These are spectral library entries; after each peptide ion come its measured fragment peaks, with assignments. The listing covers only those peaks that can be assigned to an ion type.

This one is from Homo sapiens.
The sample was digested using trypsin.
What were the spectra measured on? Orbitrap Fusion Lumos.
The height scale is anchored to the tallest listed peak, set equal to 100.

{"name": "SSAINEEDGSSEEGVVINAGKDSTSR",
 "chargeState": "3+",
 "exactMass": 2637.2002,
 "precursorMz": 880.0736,
 "peak_list": [[157.060, 14, "b(2)-18"], [175.071, 9, "b(2)"], [175.118, 19, "y(1)"], [228.097, 100, "b(3)-18"], [244.092, 17, "int NE"], [246.108, 53, "b(3)"], [331.198, 25, "a(4)"], [359.192, 11, "b(4)"], [450.231, 21, "y(4)"], [456.210, 14, "b(5)-17"], [468.233, 14, "y(9)^2"], [524.774, 14, "y(10)^2"], [565.253, 13, "y(5)"], [585.252, 14, "b(6)-17"], [652.356, 13, "y(13)^2"], [716.868, 11, "y(14)^2"], [750.373, 28, "y(7)"], [781.395, 17, "y(15)^2"], [821.416, 17, "y(8)"], [824.917, 20, "y(16)^2"], [868.428, 21, "y(17)^2"], [896.932, 46, "y(18)^2"], [935.452, 61, "y(9)"], [945.950, 9, "y(19)-17^2"], [954.448, 65, "y(19)^2"], [1009.968, 18, "y(20)-18^2"], [1010.460, 34, "y(20)-17^2"], [1018.967, 66, "y(20)^2"], [1048.540, 61, "y(10)"], [1074.493, 9, "y(21)-18^2"], [1083.501, 32, "y(21)^2"], [1131.520, 9, "y(22)-18^2"], [1131.987, 16, "y(22)-17^2"], [1140.515, 75, "y(22)^2"], [1147.605, 63, "y(11)"], [1303.700, 31, "y(13)"], [1432.752, 14, "y(14)"]]}
Chance of being right: 99%

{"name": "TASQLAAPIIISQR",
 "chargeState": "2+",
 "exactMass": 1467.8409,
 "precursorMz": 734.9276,
 "peak_list": [[101.071, 3, "imm. Q"], [145.097, 7, "a(2)"], [173.092, 12, "b(2)"], [175.119, 3, "y(1)"], [198.087, 2, "int SQ-18"], [216.098, 14, "int SQ"], [260.124, 3, "b(3)"], [269.124, 2, "int ASQ-18"], [287.137, 3, "int ASQ"], [311.172, 2, "int SQL-18"], [329.181, 6, "int SQL"], [370.172, 9, "b(4)-18"], [388.183, 8, "b(4)"], [390.209, 7, "y(3)"], [400.219, 5, "int ASQL"], [413.760, 2, "y(7)^2"], [473.272, 4, "a(5)"], [483.257, 7, "b(5)-18"], [501.268, 8, "b(5)"], [503.294, 6, "y(4)"], [554.293, 7, "b(6)-18"], [572.305, 4, "b(6)"], [596.364, 2, "y(11)-18^2"], [616.379, 5, "y(5)"], [625.329, 5, "b(7)-18"], [643.340, 3, "b(7)"], [729.457, 2, "y(6)"], [826.514, 100, "y(7)"], [897.551, 57, "y(8)"], [968.588, 83, "y(9)"], [1081.673, 34, "y(10)"], [1209.735, 3, "y(11)"], [1296.766, 4, "y(12)"]]}
Chance of being right: 99%